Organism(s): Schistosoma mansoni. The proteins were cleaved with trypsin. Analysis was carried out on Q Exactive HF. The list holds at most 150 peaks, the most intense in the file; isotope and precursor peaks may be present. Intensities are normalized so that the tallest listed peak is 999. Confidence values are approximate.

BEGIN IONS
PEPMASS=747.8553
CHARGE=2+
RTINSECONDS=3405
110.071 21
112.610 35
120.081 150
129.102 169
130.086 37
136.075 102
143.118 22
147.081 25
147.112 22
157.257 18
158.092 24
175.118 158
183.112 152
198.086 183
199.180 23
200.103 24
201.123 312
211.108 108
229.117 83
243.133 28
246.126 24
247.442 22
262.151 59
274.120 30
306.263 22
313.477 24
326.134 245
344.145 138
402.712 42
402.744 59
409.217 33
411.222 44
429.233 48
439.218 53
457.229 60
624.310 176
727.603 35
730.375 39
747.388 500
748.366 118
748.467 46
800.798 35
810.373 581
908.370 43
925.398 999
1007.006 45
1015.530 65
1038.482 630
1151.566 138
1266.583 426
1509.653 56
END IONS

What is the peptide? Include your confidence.
- EVDLLDGESQFSR (99%)

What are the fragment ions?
{"175.118": "y1", "262.151": "y2", "409.217": "y3", "624.310": "y5", "810.373": "y7", "925.398": "y8", "1038.482": "y9", "1151.566": "y10", "1266.583": "y11", "229.117": "b2", "344.145": "b3", "457.229": "b4", "158.092": "y1-NH3", "908.370": "y8-NH3", "211.108": "b2-H2O", "326.134": "b3-H2O", "439.218": "b4-H2O", "201.123": "a2", "429.233": "a4", "120.081": "imm F"}